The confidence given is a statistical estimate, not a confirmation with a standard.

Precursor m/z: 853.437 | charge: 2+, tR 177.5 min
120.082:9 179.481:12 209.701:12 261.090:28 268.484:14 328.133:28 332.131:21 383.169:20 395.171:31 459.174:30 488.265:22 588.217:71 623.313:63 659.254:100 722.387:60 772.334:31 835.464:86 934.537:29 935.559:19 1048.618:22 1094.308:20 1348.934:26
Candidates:
#1 C[+39.9949]ALMEALVLVSNQFK - 70%
Precursor neutral mass: 1704.859 Da
Fragment annotation: 120.082 [imm(F)]; 261.090 [int(ME)]; 328.133 [b3]; 332.131 [int(MEA)]; 459.174 [b4]; 588.217 [b5]; 623.313 [y5]; 659.254 [b6]; 722.387 [y6]; 772.334 [b7]; 835.464 [y7]; 934.537 [y8]

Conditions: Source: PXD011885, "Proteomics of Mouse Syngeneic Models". The sample derives from Mus musculus. The proteins underwent trypsin digestion. Instrument used: Q Exactive. Fragmentation used: HCD.